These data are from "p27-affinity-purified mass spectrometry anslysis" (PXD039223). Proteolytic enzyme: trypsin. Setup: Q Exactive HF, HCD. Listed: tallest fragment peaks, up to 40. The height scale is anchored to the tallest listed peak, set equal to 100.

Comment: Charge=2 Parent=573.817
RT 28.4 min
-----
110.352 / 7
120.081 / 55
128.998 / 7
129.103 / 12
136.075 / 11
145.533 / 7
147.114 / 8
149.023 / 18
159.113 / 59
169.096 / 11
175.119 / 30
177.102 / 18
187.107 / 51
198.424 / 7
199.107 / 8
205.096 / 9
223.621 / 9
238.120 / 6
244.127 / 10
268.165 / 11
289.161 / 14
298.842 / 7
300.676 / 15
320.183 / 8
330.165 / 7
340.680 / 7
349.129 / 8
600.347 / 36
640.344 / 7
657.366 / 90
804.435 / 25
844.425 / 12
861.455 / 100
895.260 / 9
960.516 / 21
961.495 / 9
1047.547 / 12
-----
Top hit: VSVGFGPTINR
Match confidence: high, 99%
Not ruled out: n/a
Molecular formula: C51H83N15O15
Monoisotopic mass: 1145.6193 Da
Share of listed intensity explained: 81%
Backbone bonds with an ion: 8 of 10
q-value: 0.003
Measured neutral mass: 1145.619 Da
Order not shown by the fragments: P7-I9
Peaks accounted for: F immonium = 120.081; a2 = 159.113; b2-H2O = 169.096; y1 = 175.119; internal-GF-CO = 177.102; b2 = 187.107; internal-PT = 199.107; internal-GF = 205.096; internal-SVG = 244.127; b3-H2O = 268.165; y2 = 289.161; y5^2 = 300.676; y6-H2O^2 = 320.183; y5 = 600.347; y6-NH3 = 640.344; y6 = 657.366; y7 = 804.435; y8-NH3 = 844.425; y8 = 861.455; y9 = 960.516; y10 = 1047.547